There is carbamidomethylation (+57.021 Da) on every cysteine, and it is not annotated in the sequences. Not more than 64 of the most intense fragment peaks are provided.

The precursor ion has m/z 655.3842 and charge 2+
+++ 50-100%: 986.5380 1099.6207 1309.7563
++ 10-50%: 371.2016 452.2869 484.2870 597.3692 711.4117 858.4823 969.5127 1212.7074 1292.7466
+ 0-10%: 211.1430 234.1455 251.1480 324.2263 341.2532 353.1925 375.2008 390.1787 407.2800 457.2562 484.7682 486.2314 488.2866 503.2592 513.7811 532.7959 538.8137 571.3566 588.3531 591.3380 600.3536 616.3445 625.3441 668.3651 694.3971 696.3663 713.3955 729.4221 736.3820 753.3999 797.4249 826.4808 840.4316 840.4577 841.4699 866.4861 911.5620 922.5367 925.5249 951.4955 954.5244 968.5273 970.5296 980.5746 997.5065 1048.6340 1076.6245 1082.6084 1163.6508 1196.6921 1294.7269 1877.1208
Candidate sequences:
1) PLIQFNLLHSK - 99%
Molecular formula: C62H100N16O15
Mass error: -1.2 ppm
Cleavages seen: 10 of 10
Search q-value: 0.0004
Source protein: AP-2 complex subunit alpha-2 (Ap2a2, P17427)
Residues: 518-528
Taxon: Mus musculus
Residues whose order the peaks leave open: none
Interpreted peaks: 234.1455 y2, 371.2016 y3, 484.2870 y4, 597.3692 y5, 711.4117 y6, 858.4823 y7, 986.5380 y8, 1099.6207 y9, 1212.7074 y10, 211.1430 b2, 324.2263 b3, 452.2869 b4, 713.3955 b6, 826.4808 b7, 1076.6245 b9, 538.8137 b9²⁺, 1163.6508 b10, 353.1925 y3-H2O, 968.5273 y8-H2O, 969.5127 y8-NH3, 484.7682 y8-H2O²⁺, 696.3663 b6-NH3, 922.5367 b8-NH3, 1309.7563 parent, 251.1480 internal LH, 375.2008 internal FNL, 390.1787 internal QFN, 488.2866 internal FNLL, 503.2592 internal IQFN

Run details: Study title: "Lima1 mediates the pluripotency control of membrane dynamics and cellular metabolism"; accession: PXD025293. The sample was prepared from Mus musculus. The sample: treatment: proximity-dependent biotinylation of Lima1 interactors; extract: anti-biotin antibody enrichment of biotinylated peptides. Digested with trypsin. These spectra were measured on timsTOF Pro. Charge deconvolution was applied to those fragments whose charge was readable.